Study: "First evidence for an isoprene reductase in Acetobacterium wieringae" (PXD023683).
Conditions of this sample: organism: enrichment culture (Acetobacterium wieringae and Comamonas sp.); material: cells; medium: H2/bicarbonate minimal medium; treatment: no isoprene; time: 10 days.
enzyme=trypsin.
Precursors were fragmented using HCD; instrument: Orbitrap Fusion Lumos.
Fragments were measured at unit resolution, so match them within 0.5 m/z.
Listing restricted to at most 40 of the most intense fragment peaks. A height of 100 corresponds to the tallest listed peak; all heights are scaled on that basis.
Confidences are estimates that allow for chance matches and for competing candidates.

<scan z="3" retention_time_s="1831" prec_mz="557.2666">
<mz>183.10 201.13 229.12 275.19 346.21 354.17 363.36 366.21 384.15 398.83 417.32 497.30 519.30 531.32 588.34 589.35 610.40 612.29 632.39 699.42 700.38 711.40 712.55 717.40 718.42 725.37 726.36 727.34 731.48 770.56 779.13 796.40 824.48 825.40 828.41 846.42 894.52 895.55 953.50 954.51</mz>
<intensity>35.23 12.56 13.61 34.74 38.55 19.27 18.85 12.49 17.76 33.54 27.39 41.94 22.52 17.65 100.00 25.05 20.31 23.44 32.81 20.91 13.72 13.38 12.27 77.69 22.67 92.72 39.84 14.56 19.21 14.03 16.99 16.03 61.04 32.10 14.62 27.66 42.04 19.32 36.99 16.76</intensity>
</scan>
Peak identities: [(275.19, "y3 +GAK"), (346.21, "y4 +A"), (417.32, "y5 +A"), (531.32, "y6 +N"), (588.34, "y7 +G"), (717.40, "y8 +E"), (846.42, "y9 +E"), (779.13, "y15²⁺"), (229.12, "b2 +LD"), (497.30, "b4 +MH"), (610.40, "b5 +L"), (725.37, "b6 +D"), (363.36, "b6²⁺"), (824.48, "b7 +V"), (953.50, "b8 +E"), (699.42, "y8-H2O"), (828.41, "y9-H2O"), (796.40, "a7"), (201.13, "a2 or y2-NH3"), (589.35, "y7 iso1"), (718.42, "y8 iso1"), (726.36, "b6 iso1"), (825.40, "b7 iso1"), (954.51, "b8 iso1")]
Putative peptide: LDMHLDVEEGNAAGAK 99%
Modified residues: none
Formula: C69H112N20O26S
Theoretical neutral mass: 1668.7777 Da
Precursor neutral mass: 1668.778 Da